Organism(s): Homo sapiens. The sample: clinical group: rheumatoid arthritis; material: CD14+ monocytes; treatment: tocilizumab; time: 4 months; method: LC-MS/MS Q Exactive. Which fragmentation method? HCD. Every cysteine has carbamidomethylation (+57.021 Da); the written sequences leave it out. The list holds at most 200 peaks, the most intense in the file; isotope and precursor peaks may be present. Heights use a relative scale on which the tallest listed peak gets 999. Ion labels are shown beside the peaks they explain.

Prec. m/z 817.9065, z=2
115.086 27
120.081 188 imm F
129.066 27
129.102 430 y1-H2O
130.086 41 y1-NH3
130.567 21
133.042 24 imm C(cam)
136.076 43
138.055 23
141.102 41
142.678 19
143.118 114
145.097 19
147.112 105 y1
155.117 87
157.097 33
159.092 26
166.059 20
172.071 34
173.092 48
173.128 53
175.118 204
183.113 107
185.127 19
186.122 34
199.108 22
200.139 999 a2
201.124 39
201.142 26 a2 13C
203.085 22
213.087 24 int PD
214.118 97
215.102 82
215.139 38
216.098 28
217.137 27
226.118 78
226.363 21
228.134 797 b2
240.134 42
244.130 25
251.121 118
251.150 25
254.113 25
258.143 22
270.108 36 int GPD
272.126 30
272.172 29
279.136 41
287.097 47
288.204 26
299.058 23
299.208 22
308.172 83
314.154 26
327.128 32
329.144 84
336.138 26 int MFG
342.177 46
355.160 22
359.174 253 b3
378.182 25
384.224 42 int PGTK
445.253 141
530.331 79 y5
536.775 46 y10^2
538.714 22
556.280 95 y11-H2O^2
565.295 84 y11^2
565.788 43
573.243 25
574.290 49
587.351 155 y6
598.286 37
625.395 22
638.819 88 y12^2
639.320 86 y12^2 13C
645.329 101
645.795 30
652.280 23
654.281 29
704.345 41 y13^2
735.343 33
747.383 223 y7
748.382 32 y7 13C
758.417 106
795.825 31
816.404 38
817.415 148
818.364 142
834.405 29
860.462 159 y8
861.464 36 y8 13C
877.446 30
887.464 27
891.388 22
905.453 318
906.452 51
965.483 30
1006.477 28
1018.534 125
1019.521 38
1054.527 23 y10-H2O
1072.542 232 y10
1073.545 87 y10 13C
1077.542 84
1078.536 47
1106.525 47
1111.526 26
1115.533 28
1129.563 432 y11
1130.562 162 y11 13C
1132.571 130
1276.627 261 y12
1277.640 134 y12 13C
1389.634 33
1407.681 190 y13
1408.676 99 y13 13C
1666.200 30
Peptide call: NIMFGPDICGPGTKK - 0.99
Mods: only the fixed ones; Bond coverage: 9 of 14; Protein's organism: Homo sapiens; Neutral mass: 1633.798 Da